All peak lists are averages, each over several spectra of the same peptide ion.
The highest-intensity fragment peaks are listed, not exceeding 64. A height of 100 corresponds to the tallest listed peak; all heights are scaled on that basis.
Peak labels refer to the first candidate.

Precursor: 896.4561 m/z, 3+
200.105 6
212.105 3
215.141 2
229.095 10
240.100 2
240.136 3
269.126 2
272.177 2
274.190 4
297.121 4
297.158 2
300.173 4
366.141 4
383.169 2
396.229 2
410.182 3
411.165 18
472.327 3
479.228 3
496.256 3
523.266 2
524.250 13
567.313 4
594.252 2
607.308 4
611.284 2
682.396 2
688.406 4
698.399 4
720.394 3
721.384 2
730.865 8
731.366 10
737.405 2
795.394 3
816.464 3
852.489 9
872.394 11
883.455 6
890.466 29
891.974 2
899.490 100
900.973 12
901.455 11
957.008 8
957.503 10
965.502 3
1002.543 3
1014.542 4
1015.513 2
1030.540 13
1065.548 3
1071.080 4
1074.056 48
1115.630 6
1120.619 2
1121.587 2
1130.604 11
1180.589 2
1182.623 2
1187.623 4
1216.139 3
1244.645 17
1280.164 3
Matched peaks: 472.327 -> y4, 688.406 -> y6, 816.464 -> y7, 1002.543 -> y8, 1115.630 -> y9, 737.405 -> y12++, 899.490 -> y15++, 957.008 -> y16++, 1030.540 -> y17++, 1074.056 -> y18++, 1130.604 -> y19++, 1187.623 -> y20++, 1216.139 -> y21++, 1244.645 -> y22++, 1280.164 -> y23++, 200.105 -> b2, 1065.548 -> y18-NH3++, 1121.587 -> y19-H2O++, 240.100 -> b3-NH3, 297.121 -> b4-NH3, 410.182 -> b5-H2O, 411.165 -> b5-NH3, 523.266 -> b6-H2O, 524.250 -> b6-NH3, 611.284 -> b7-NH3, 872.394 -> b9-H2O, 890.466 -> precursor-H2O+++, 212.105 -> PN internal, 229.095 -> GGN internal, 272.177 -> LW-CO internal, 300.173 -> LW internal, 957.503 -> y16++ M+1
Best candidate: QAGGNISFDPNIRSDLWQSEALLR
Posterior probability: 99%
PTMs: none
Formula: C117H183N35O38
Share of listed intensity explained: 73%
Bonds covered: 15 of 23
Stretches of unproven order: P10-I12, R13-D15, S19-E20, A21-R24

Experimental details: The sample is from Escherichia coli. Ion dissociation was performed by HCD.